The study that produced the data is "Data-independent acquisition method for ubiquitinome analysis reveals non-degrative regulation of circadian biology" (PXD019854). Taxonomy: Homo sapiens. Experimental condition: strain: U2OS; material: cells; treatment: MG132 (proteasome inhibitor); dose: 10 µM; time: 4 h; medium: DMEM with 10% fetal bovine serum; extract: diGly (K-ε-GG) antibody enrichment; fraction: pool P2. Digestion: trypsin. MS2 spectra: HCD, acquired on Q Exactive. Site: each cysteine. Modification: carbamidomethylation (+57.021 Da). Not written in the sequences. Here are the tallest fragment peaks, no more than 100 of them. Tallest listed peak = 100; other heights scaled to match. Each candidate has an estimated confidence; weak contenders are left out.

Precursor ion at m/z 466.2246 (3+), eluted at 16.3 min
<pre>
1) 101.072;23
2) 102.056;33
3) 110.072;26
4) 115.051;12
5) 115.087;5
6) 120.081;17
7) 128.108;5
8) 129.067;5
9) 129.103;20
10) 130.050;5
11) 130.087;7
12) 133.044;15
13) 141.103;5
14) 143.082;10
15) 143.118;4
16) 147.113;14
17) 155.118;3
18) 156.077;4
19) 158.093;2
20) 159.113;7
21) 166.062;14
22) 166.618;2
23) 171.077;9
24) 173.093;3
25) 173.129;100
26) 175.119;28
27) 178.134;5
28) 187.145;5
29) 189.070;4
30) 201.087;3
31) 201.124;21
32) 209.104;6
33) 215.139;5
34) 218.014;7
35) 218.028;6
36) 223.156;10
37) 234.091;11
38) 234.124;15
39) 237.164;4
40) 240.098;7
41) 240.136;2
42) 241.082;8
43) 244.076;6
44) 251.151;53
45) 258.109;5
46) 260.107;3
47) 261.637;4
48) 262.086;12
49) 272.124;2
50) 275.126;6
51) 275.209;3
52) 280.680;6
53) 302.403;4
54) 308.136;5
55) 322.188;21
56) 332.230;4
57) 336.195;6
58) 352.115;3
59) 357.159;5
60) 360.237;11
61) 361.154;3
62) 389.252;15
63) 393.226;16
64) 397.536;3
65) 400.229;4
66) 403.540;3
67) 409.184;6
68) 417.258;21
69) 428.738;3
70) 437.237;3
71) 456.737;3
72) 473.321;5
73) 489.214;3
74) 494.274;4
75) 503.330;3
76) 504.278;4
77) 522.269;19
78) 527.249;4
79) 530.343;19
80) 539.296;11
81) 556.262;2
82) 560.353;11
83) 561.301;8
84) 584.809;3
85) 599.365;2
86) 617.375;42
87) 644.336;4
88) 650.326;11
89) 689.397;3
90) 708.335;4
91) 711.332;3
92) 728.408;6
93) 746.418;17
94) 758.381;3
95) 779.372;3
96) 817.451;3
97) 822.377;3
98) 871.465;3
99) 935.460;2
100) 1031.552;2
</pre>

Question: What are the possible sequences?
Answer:
#1 TVCTLNM[+15.9949]GDK[+114.0429]K (near certain)

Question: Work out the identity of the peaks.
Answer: 147.113 y1; 389.252 y2; 504.278 y3; 561.301 y4; 708.335 y5; 822.377 y6; 935.460 y7; 201.124 b2; 361.154 b3; 129.103 y1-H2O; 130.087 y1-NH3; 644.336 y5-CH4SO; 758.381 y6-CH4SO; 871.465 y7-CH4SO; 173.129 a2; 133.044 imm C(cam)

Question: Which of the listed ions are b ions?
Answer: b2 and b3.

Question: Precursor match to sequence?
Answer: Since the calculated m/z is 466.2235, the error works out to +2.4 ppm.